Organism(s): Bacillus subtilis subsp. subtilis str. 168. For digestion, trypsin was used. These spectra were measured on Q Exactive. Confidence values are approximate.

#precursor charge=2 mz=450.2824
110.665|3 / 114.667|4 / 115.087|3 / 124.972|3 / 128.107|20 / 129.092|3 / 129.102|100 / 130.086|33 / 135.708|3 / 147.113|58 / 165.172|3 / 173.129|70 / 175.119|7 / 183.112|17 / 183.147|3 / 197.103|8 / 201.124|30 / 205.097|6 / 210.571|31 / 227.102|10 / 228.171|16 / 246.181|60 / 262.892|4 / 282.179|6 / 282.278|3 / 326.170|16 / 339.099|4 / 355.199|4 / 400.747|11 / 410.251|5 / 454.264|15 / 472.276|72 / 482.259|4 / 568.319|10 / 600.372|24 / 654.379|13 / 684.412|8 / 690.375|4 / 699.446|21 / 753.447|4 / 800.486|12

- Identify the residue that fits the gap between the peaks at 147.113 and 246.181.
  Taking the difference yields 99.068, in agreement with valine (V), residue mass 99.068.

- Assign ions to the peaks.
  y1 (147.113), y2 (246.181), y4 (472.276), y5 (600.372), y6 (699.446), y7 (800.486), y7^2 (400.747), b2 (201.124), b6 (654.379), b7 (753.447), y1-H2O (129.102), y1-NH3 (130.086), y2-H2O (228.171), y4-H2O (454.264), b2-H2O (183.112), b3-H2O (282.179), a2 (173.129), int PE (227.102), int PEV (326.170), int KPE (355.199)

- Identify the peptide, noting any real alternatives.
  VTVKPEVK
How sure: high

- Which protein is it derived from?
  Trigger factor (tig, P80698), residues 110 to 117.

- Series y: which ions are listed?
  y1, y2, y4, y5, y6 and y7.

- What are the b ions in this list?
  b2, b6 and b7.